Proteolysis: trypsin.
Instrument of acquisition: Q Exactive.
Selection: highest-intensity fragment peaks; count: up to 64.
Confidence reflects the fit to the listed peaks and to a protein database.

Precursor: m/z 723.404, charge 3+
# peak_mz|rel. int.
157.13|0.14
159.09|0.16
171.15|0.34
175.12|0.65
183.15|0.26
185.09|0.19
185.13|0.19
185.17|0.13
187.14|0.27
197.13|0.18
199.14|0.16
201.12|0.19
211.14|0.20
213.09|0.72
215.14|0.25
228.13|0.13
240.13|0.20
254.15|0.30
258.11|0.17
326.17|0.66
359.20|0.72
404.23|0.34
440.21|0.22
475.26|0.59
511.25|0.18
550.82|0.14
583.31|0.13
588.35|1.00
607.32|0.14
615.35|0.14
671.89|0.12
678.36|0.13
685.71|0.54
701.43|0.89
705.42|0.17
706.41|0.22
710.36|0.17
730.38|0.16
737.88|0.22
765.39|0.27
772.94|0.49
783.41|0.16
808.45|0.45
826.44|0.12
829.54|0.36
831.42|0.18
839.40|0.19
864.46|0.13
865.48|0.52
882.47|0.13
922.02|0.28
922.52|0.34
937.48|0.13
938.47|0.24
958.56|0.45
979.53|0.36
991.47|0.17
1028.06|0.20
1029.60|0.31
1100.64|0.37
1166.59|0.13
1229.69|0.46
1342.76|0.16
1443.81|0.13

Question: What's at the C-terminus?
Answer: R, that is, arginine.

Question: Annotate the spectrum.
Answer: 175.12 -> y1 | 404.23 -> y4 | 475.26 -> y5 | 588.35 -> y6 | 701.43 -> y7 | 958.56 -> y9 | 1029.60 -> y10 | 1100.64 -> y11 | 550.82 -> y11 2+ | 1229.69 -> y12 | 615.35 -> y12 2+ | 1342.76 -> y13 | 671.89 -> y13 2+ | 1443.81 -> y14 | 772.94 -> y15 2+ | 808.45 -> y16 2+ | 865.48 -> y17 2+ | 922.02 -> y18 2+ | 979.53 -> y19 2+ | 1028.06 -> y20 2+ | 685.71 -> y20 3+ | 211.14 -> b2 | 326.17 -> b3 | 183.15 -> a2 | 157.13 -> IA-CO internal | 185.09 -> PD-CO internal | 185.13 -> IA internal | 213.09 -> PD internal | 228.13 -> LN internal | 440.21 -> PDLN internal | 511.25 -> PDLNA internal | 922.52 -> y18 2+ 13C

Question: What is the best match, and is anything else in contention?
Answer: LPDLNATTIEAAEKIIAGTAR (confidence 99%)
Probably mixed in: LTGLDAAVLM[Oxidation]EVVEHVDPSR [z=3] - 215.14 -> b2 | 359.20 -> y3 | 710.36 -> y6 | 839.40 -> y7 | 938.47 -> y8 | 1166.59 -> y10